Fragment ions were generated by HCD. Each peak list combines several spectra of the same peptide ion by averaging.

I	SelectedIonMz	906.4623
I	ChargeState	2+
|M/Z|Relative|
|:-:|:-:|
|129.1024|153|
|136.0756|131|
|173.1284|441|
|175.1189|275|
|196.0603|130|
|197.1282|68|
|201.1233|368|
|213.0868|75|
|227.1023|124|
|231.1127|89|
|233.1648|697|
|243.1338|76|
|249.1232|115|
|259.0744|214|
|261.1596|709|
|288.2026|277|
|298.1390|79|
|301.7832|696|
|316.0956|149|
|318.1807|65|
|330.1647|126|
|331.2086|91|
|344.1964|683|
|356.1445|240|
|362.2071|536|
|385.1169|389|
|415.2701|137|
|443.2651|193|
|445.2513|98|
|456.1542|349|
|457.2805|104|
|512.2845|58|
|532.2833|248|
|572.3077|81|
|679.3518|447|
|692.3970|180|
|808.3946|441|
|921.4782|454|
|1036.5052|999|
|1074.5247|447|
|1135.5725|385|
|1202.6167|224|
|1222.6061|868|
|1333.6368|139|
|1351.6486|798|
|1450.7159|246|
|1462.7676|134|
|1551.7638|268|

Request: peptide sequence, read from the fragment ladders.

At charge 2+, a precursor m/z of 906.4623 gives a neutral mass of 1810.910 Da.

In the y series, reading runs from the C-terminus and begins at water plus a proton (19.018):
y1 175.1189: +156.1011 = R
y 331.2086: +156.0897 = a gap consistent with R, or G + V
y 445.2513: +114.0427 = N
y 532.2833: +87.0320 = S
y 679.3518: +147.0685 = F
y 808.3946: +129.0428 = E
y 921.4782: +113.0836 = L/I
y 1036.5052: +115.0270 = D
y 1135.5725: +99.0673 = V
y 1222.6061: +87.0336 = S
y 1351.6486: +129.0425 = E
y 1450.7159: +99.0673 = V
y 1551.7638: +101.0479 = T
End of the y ladder to MH+: 260.15 = a gap consistent with F + L/I

Take a proton (1.007) as the start and read the b series from the N-terminus:
b2 261.1596: +260.1523 = a gap consistent with F + L/I
b3 362.2071: +101.0475 = T

What the steps support is <gap 260.1523>TVESVDLEFSN<gap 156.0897>R; they leave the rest open. Each L may be isoleucine.

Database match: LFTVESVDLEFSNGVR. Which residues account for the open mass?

260.1523 Da is LF, whose residues add up to 260.152.
156.0897 Da is GV, whose residues add up to 156.090.
Peptide mass: 1810.910 Da (calculated).

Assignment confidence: confident, 99%
Annotated peaks:
1036.5052  y9
1222.6061  y11
1351.6486  y12
261.1596  b2
233.1648  a2
344.1964  b3-H2O
362.2071  b3
921.4782  y8
679.3518  y6
173.1284  internal TV-CO
808.3946  y7
1135.5725  y10
201.1233  internal TV
175.1189  y1
1551.7638  y14
532.2833  y5
1450.7159  y13
443.2651  b4-H2O
1333.6368  y12-H2O
330.1647  internal TVE
249.1232  internal FT
445.2513  y4
331.2086  y3
231.1127  internal FT-H2O
572.3077  b5-H2O
243.1338  internal LE